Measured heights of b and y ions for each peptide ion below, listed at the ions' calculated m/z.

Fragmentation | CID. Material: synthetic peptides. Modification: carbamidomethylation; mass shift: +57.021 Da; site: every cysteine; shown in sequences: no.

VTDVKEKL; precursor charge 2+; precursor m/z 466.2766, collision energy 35
<pre>
- [201.123,60] b2
- [260.197,20] y2
- [308.705,50] y5^2
- [316.150,30] b3
- [366.219,80] y6^2
- [389.239,20] y3
- [400.729,1000] b7^2
- [415.219,20] b4
- [416.742,190] y7^2
- [517.334,50] y4
- [616.403,70] y5
- [672.356,20] b6
- [731.430,190] y6
- [800.451,140] b7
- [832.477,50] y7
</pre>

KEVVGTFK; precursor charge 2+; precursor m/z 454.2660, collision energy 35
<pre>
- [147.113,50] y1
- [226.629,90] y4^2
- [228.644,10] b4^2
- [258.145,50] b2
- [276.163,20] y5^2
- [294.181,60] y2
- [325.697,20] y6^2
- [357.213,70] b3
- [381.213,40] b7^2
- [390.219,30] y7^2
- [395.229,100] y3
- [513.303,20] b5
- [551.319,160] y5
- [614.351,50] b6
- [650.387,540] y6
- [761.419,200] b7
- [779.430,1000] y7
</pre>

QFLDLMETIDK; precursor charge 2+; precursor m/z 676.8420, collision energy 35
<pre>
- [262.140,150] y2
- [276.134,80] b2
- [375.224,80] y3
- [389.218,90] b3
- [425.223,30] y7^2
- [476.271,360] y4
- [482.736,30] y8^2
- [504.245,70] b4
- [539.278,150] y9^2
- [605.314,630] y5
- [612.813,60] y10^2
- [617.329,60] b5
- [736.355,1000] y6
- [748.370,40] b6
- [849.439,540] y7
- [877.412,40] b7
- [964.466,520] y8
- [978.460,20] b8
- [1077.550,340] y9
- [1091.544,80] b9
- [1206.571,70] b10
- [1224.618,20] y10
</pre>

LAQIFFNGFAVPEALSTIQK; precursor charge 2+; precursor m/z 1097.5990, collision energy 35
<pre>
- [489.303,10] y4
- [573.340,20] b5
- [576.335,40] y5
- [689.419,20] y6
- [720.408,20] b6
- [760.456,30] y7
- [834.451,20] b7
- [891.472,30] b8
- [986.552,1000] y9
- [1005.538,20] y18^2
- [1038.541,60] b9
- [1085.620,140] y10
- [1109.578,40] b10
- [1156.657,170] y11
- [1208.646,360] b11
- [1303.726,50] y12
- [1360.747,100] y13
- [1474.790,70] y14
- [1618.863,20] b15
- [1621.858,60] y15
- [1768.927,30] y16
</pre>

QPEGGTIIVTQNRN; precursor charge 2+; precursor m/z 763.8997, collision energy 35
<pre>
- [289.162,27] y2
- [403.205,135] y3
- [531.263,189] y4
- [632.311,1000] y5
- [651.344,54] y12^2
- [683.336,27] b7
- [697.873,108] b13^2
- [699.870,27] y13^2
- [731.379,729] y6
- [844.464,676] y7
- [895.488,54] b9
- [957.548,189] y8
- [1058.595,54] y9
- [1172.638,54] y11
- [1301.681,54] y12
</pre>

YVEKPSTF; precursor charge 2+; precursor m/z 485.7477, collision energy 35
<pre>
- [166.086,50] y1
- [263.139,370] b2
- [267.134,20] y2
- [392.182,60] b3
- [403.208,70] b7^2
- [404.216,20] y7^2
- [451.219,70] y4
- [520.277,20] b4
- [579.314,100] y5
- [704.361,20] b6
- [708.356,1000] y6
- [805.409,110] b7
- [807.425,40] y7
</pre>

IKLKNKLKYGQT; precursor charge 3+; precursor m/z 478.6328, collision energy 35
<pre>
- [242.186,100] b2
- [355.270,30] b3
- [363.255,130] b6^2
- [419.245,20] y7^2
- [419.797,90] b7^2
- [468.209,30] y4
- [483.365,10] b4
- [540.314,70] y9^2
- [565.376,60] b9^2
- [593.887,60] b10^2
- [596.304,50] y5
- [596.856,740] y10^2
- [597.408,580] b5
- [657.916,1000] b11^2
- [660.904,320] y11^2
- [709.388,90] y6
- [725.503,30] b6
- [838.587,10] b7
- [951.526,10] y8
</pre>

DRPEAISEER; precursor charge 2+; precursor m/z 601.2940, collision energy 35
<pre>
- [272.135,40] b2
- [304.162,170] y2
- [341.680,20] b6^2
- [465.730,40] y8^2
- [498.231,20] b4
- [514.238,20] b9^2
- [520.236,10] y4
- [543.781,1000] y9^2
- [569.268,30] b5
- [682.352,30] b6
- [704.357,50] y6
- [769.384,20] b7
- [898.427,200] b8
- [930.453,140] y8
- [1027.469,40] b9
</pre>

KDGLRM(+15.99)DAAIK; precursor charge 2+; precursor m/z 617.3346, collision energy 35
<pre>
- [244.129,74] b2
- [260.197,74] y2
- [402.271,481] y4
- [487.740,185] b9^2
- [495.774,1000] y9^2
- [544.282,778] b10^2
- [553.287,593] y10^2
- [570.336,37] b5
- [820.435,37] y7
- [832.398,407] b7
- [903.435,37] b8
- [974.472,148] b9
- [990.540,148] y9
- [1087.556,222] b10
- [1105.567,74] y10
</pre>

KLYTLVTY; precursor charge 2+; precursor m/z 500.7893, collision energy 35
<pre>
- [182.081,230] y1
- [242.186,20] b2
- [283.129,710] y2
- [359.729,10] b6^2
- [382.197,140] y3
- [405.250,90] b3
- [410.252,140] b7^2
- [506.297,10] b4
- [596.329,70] y5
- [619.381,240] b5
- [718.450,1000] b6
- [759.392,30] y6
- [819.497,620] b7
</pre>

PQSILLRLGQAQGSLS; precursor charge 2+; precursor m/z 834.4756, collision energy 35
<pre>
- [313.151,93] b3
- [363.187,23] y4
- [426.235,105] b4
- [489.808,12] b9^2
- [491.246,151] y5
- [539.319,128] b5
- [553.838,58] b10^2
- [562.283,174] y6
- [565.320,23] y11^2
- [589.356,93] b11^2
- [621.862,12] y12^2
- [652.403,233] b6
- [653.385,582] b12^2
- [678.404,23] y13^2
- [681.896,140] b13^2
- [690.342,116] y7
- [721.920,70] y14^2
- [725.412,582] b14^2
- [747.363,174] y8
- [781.954,1000] b15^2
- [785.949,35] y15^2
- [808.504,628] b7
- [860.447,198] y9
- [921.588,604] b8
- [978.609,372] b9
- [1016.548,604] y10
- [1106.668,628] b10
- [1129.632,407] y11
- [1177.705,512] b11
- [1242.716,302] y12
- [1305.764,186] b12
- [1355.801,70] y13
- [1362.785,35] b13
- [1442.833,267] y14
- [1449.817,23] b14
</pre>